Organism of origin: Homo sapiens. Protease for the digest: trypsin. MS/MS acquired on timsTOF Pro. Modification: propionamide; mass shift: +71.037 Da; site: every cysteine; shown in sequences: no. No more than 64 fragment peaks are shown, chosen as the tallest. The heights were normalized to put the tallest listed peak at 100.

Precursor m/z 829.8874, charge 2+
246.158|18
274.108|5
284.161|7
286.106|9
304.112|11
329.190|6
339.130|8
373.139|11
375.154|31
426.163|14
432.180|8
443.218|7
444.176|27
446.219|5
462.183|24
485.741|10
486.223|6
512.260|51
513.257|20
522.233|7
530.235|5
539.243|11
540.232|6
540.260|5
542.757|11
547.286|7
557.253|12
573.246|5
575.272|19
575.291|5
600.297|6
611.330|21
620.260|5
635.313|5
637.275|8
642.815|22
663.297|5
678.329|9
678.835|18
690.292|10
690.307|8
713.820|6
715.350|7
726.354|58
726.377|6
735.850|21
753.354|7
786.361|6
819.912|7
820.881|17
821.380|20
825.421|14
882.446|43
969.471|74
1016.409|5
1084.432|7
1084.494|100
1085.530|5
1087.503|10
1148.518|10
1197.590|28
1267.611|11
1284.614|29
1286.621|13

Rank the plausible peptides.
STDASLDSGVDVHEAR
Confidence: firm, 99%

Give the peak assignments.
246.158 = y2, 512.260 = y4, 611.330 = y5, 726.354 = y6, 825.421 = y7, 882.446 = y8, 969.471 = y9, 1084.494 = y10, 542.757 = y10(2+), 1197.590 = y11, 1284.614 = y12, 642.815 = y12(2+), 678.329 = y13(2+), 735.850 = y14(2+), 786.361 = y15(2+), 304.112 = b3, 375.154 = b4, 462.183 = b5, 575.272 = b6, 690.292 = b7, 1267.611 = y12-NH3, 286.106 = b3-H2O, 444.176 = b5-H2O, 557.253 = b6-H2O, 820.881 = p-H2O(2+), 821.380 = p-NH3(2+)

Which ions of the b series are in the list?
b3, b4, b5, b6 and b7.